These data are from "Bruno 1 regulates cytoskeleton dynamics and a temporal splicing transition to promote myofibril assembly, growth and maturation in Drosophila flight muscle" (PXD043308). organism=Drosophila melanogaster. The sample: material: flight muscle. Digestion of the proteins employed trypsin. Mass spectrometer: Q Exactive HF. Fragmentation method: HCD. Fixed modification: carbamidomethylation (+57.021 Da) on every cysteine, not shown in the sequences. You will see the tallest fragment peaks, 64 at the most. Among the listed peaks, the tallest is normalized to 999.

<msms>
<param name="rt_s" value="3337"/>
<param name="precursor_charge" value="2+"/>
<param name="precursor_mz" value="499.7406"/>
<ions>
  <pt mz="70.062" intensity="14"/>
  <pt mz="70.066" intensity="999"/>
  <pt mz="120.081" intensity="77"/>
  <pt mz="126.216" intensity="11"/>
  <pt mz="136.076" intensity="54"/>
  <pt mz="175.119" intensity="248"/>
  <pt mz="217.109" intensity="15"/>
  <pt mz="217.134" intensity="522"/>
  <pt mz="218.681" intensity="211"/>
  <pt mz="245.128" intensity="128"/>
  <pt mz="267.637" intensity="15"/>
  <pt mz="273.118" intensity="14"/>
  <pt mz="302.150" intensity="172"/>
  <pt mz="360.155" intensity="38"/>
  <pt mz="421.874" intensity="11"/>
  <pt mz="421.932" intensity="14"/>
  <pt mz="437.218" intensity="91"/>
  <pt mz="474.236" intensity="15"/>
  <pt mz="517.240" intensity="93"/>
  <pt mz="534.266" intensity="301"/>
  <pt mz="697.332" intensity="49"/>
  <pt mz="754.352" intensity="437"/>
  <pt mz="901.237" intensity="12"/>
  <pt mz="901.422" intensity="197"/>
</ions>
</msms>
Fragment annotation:
175.119 y1
437.218 y3
534.266 y4
267.637 y4++
697.332 y5
754.352 y6
901.422 y7
245.128 b2
302.150 b3
273.118 y2-NH3
517.240 y4-NH3
217.134 a2
360.155 int. PFD
70.066 imm(P)
120.081 imm(F)
136.076 imm(Y)
Peptide: PFGYPFDR 90%
Modified residues: none | Theoretical neutral mass: 997.4658 Da | Error: +0.9 ppm | Intensity explained: 92% | Precursor neutral mass: 997.467 Da